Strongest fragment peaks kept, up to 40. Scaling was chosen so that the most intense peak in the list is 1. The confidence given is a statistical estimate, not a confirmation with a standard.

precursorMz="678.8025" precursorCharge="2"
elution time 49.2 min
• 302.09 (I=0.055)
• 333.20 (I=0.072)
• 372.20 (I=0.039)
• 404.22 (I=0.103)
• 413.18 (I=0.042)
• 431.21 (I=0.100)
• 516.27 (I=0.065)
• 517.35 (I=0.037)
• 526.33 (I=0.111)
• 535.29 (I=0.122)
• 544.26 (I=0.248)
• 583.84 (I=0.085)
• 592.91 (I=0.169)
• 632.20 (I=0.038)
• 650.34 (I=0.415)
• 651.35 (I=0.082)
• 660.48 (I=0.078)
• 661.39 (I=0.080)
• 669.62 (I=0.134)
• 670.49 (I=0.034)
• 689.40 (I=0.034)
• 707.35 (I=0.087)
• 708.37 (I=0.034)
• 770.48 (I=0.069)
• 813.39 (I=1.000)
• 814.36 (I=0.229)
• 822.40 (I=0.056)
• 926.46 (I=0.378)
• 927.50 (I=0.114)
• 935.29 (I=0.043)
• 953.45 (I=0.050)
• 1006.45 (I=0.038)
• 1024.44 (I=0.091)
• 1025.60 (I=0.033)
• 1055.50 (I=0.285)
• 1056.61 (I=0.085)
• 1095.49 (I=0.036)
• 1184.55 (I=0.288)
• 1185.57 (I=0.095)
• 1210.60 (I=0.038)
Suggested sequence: TAEELYDMAADK (confidence 99%)
Molecular formula: C57H89N13O23S
Error: -0.8 ppm
Matched intensity: 94%
Backbone bonds with an ion: 10 of 11
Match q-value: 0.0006
Protein's organism: Butyrivibrio fibrisolvens
Fragment matches: 302.09 [b3]; 333.20 [y3]; 404.22 [y4]; 413.18 [b4-H2O]; 431.21 [b4]; 516.27 [a5]; 526.33 [b5-H2O]; 535.29 [y5]; 544.26 [b5]; 583.84 [y10-H2O++]; 592.91 [y10++]; 632.20 [y6-H2O]; 650.34 [y6]; 651.35 [y6 iso1]; 669.62 [parent-H2O++]; 689.40 [b6-H2O]; 707.35 [b6]; 708.37 [b6 iso1]; 813.39 [y7]; 814.36 [y7 iso1]; 822.40 [b7]; 926.46 [y8]; 927.50 [y8 iso1]; 935.29 [b8-H2O]; 953.45 [b8]; 1006.45 [b9-H2O]; 1024.44 [b9]; 1025.60 [b9 iso1]; 1055.50 [y9]; 1056.61 [y9 iso1]; 1095.49 [b10]; 1184.55 [y10]; 1185.57 [y10 iso1]; 1210.60 [b11]

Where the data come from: Synthetic consortia of gut-derived bacteria were grown as single cultures, pairwise cultures and four-member communities in YCFA medium with wheat straw fiber or fructose as the carbon source. Proteomes of cell pellets and supernatants were profiled to test how community partners, versus carbon source, shape each species' protein abundance and functional overlap. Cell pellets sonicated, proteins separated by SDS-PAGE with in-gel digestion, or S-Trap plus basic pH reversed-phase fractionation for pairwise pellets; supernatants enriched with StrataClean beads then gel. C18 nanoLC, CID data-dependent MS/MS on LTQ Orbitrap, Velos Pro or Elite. The sample: medium: YCFA medium. Peptides were generated by digestion with trypsin. Fragmentation type: CID. Fragment m/z values are accurate only to about 0.5.